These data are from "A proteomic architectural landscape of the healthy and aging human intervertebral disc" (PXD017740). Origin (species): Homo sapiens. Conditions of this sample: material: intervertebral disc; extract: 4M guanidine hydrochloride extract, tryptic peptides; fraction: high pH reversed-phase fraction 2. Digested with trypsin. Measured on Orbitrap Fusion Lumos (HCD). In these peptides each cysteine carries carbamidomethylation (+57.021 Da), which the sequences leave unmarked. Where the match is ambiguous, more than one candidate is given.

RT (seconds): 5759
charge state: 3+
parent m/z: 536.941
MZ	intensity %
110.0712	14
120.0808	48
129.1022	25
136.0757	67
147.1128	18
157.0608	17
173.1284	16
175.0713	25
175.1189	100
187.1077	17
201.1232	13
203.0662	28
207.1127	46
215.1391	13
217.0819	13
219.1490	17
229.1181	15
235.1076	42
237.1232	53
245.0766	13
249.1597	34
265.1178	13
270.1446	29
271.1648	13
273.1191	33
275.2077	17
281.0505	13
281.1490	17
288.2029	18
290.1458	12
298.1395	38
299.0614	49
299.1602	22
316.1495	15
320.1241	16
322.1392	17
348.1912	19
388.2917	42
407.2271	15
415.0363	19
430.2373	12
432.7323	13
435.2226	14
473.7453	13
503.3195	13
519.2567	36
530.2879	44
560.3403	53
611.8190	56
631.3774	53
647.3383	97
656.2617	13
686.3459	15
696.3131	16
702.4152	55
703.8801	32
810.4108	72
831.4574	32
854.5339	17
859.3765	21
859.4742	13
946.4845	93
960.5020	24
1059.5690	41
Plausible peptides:
* N(deam)SIAYLDEAAGN(deam)LKK (95%)
PTMs: deamidation on N1 and deamidation on N12; Matched intensity: 56%; Bonds covered: 13 of 14; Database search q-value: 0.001; Residues the ladder does not order: N1-S2
Peak identities:
| m/z | ion |
|---|---|
| 647.34 | y12^2 |
| 946.48 | y9 |
| 136.08 | Y immonium |
| 611.82 | y11^2 |
| 702.42 | y7 |
| 631.38 | y6 |
| 560.34 | y5 |
| 207.11 | internal AY-CO |
| 530.29 | y10^2 |
| 388.29 | y3 |
| 235.11 | internal AY |
| 1059.57 | y10 |
| 298.14 | b3-H2O |
| 831.46 | y8 |
| 703.88 | y13^2 |
| 203.07 | b2 |
| 175.07 | a2 |
| 129.10 | y1-H2O |
| 348.19 | internal IAY |
| 147.11 | y1 |
| 275.21 | y2 |
| 173.13 | internal SI-CO |
| 229.12 | internal LD |
| 316.15 | b3 |
| 407.23 | y8-H2O^2 |
| 435.22 | internal SIAY |
| 217.08 | internal DE-CO |
| 245.08 | internal DE |
| 503.32 | y4 |
| 201.12 | internal SI |
| 473.75 | y9^2 |